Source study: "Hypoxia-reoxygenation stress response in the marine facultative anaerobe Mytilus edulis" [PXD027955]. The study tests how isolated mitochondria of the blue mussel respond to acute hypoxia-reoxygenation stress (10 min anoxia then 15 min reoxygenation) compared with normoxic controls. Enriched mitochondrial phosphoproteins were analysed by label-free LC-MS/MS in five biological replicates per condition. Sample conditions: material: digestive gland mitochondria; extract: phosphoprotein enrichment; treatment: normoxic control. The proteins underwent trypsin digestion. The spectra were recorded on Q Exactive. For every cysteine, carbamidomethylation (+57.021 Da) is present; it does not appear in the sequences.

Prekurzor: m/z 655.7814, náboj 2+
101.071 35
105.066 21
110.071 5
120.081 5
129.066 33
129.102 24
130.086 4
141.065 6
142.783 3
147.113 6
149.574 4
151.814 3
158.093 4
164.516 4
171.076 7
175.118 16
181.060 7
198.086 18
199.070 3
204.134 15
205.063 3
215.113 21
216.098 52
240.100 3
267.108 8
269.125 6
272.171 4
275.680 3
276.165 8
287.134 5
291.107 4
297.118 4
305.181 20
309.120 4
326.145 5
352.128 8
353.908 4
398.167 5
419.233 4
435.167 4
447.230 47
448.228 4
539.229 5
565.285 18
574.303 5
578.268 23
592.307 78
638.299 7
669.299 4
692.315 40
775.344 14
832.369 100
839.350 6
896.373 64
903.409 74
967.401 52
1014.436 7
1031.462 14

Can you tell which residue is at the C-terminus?
R, that is, arginine.

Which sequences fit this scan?
GASQAGM(+15.99)NMGNTR
Estimated probability: 99%

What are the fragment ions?
  832.369 y8-CH4SO
  903.409 y9-CH4SO
  896.373 y8
  967.401 y9
  216.098 b3
  447.230 y4
  692.315 y6
  101.071 a2
  129.066 b2
  578.268 y5
  198.086 b3-H2O
  175.118 y1
  1031.462 y10-CH4SO
  775.344 y7-CH4SO
  276.165 y2
  839.350 y7
  269.125 int. ASQ-H2O
  398.167 b5-NH3
  326.145 b4-H2O
  539.229 y10-H2O^2
  287.134 int. ASQ
  669.299 b8-CH4SO
  158.093 y1-NH3
  205.063 int. GM(+15.99)

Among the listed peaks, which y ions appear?
y1, y2, y4, y5, y6, y7, y8 and y9.

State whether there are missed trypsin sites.
None.

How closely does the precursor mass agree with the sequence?
A theoretical m/z of 655.7824 puts the error at -1.6 ppm.